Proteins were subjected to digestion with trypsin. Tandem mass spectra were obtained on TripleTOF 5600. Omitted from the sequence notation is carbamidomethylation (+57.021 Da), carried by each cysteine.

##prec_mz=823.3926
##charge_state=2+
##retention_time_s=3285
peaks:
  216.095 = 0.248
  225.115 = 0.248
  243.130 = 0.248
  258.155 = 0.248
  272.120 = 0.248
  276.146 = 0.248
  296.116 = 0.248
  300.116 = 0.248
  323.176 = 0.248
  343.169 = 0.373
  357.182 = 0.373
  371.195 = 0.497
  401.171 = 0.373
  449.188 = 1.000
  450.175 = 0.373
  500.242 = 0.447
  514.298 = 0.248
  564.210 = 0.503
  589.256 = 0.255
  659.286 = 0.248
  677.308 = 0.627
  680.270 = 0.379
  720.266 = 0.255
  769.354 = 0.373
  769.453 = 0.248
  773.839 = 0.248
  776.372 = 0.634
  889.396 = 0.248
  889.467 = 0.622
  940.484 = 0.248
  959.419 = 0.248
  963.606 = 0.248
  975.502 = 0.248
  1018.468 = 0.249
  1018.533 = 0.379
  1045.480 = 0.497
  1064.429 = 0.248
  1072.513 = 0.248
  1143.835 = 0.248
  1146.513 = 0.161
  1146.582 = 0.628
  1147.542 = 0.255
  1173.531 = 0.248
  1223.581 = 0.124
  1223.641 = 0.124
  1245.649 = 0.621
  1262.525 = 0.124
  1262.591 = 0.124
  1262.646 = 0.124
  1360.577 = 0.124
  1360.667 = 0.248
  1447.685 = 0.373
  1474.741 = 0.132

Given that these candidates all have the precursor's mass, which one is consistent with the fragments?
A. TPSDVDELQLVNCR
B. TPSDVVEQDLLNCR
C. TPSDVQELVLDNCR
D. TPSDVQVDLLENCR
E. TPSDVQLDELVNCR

TPSDVQELVLDNCR (C).

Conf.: almost certain, 99%
Identified fragments:
y3 449.188
y4 564.210
y5 677.308
y6 776.372
y7 889.467
y9 1146.582
y10 1245.649
y11 1360.667
y12 1447.685
b4 401.171
b5 500.242
y5-H2O 659.286
int(VQE) 357.182
int(QEL) 371.195